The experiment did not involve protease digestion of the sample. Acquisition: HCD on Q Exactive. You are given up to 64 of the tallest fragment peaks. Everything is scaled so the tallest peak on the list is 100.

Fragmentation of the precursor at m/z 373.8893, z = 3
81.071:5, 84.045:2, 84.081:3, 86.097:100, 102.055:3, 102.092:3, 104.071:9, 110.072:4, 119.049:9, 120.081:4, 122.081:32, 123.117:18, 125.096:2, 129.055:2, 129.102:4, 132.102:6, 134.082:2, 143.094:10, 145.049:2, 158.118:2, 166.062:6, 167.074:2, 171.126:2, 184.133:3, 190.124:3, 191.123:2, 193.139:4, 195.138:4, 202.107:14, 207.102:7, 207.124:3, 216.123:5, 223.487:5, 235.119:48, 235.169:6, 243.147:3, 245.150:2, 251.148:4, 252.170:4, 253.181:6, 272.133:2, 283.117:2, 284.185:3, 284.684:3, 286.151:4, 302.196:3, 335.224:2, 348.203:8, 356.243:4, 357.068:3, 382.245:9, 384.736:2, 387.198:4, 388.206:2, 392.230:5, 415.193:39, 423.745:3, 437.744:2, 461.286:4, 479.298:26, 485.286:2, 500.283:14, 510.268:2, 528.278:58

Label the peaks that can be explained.
84.05	imm(E-H2O)
86.10	imm(L/I)
102.06	imm(E)
110.07	imm(H)
132.10	y1
207.12	internal PH-CO
235.12	internal PH
251.15	internal HL
286.15	b2
348.20	internal LPH
382.25	y3
387.20	a3
415.19	b3
461.29	y4-H2O
479.30	y4
500.28	a4
510.27	b4-H2O
528.28	b4

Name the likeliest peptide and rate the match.
1. REELLPHLL | 95%

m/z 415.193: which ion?
At m/z 415.193 the ion is b3, which denotes the first 3 residues (REE), charge 1+.

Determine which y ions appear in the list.
y1, y3 and y4.

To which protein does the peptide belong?
Transportin-2 (TNPO2, O14787), residues 388 to 396.

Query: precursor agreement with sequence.
With a calculated m/z of 373.8889, the error comes to +1.1 ppm.